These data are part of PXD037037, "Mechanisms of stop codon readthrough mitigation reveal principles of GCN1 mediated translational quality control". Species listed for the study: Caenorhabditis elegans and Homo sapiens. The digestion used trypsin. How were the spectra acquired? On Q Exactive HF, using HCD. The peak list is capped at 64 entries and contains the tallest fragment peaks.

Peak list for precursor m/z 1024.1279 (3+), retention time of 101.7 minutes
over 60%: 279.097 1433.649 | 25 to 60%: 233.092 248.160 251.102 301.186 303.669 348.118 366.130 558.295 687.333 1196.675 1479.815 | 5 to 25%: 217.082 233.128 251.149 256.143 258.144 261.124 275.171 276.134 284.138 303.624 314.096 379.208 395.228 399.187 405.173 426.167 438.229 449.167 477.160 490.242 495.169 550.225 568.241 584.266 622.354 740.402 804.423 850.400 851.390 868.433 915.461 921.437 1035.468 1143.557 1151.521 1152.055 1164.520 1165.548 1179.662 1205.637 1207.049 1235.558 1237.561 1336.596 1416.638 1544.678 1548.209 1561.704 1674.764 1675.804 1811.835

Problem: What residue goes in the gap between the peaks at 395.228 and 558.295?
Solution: The difference is 163.067, which corresponds to tyrosine (Y), residue mass 163.063.

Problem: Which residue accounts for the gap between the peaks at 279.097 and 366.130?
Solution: The distance between the peaks is 87.033, which fits the residue mass of serine (S), 87.032.

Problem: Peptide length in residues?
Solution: Peptide length = 25 residues.

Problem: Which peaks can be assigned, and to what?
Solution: 217.082 = SE internal | 248.160 = y2 | 251.102 = a2 | 251.149 = HL internal | 261.124 = M(+15.99)L internal | 276.134 = FQ internal | 279.097 = b2 | 348.118 = b3-H2O | 366.130 = b3 | 379.208 = LQH internal | 395.228 = y3 | 399.187 = PTAE internal | 405.173 = EFQ internal | 477.160 = b4-H2O | 495.169 = b4 | 558.295 = y4 | 584.266 = PTAENA internal | 687.333 = y5 | 850.400 = y6 | 921.437 = y7 | 1035.468 = y8 | 1164.520 = y9 | 1235.558 = y10 | 1336.596 = y11 | 1416.638 = y12-NH3 | 1433.649 = y12 | 1544.678 = y13-NH3 | 1561.704 = y13 | 1811.835 = y15

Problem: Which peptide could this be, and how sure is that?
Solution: YDSEFQTM(+15.99)LQHLQPTAENAYEYFTK (99%)

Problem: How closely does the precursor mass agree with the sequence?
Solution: Calculated m/z 1024.1307 implies an error of -2.7 ppm.

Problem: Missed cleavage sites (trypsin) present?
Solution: Zero missed sites.

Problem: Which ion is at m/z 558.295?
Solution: The identity of the m/z 558.295 peak is y4: the last 4 residues (YFTK), charge 1+.

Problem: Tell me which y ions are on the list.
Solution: y2, y3, y4, y5, y6, y7, y8, y9, y10, y11, y12, y13 and y15.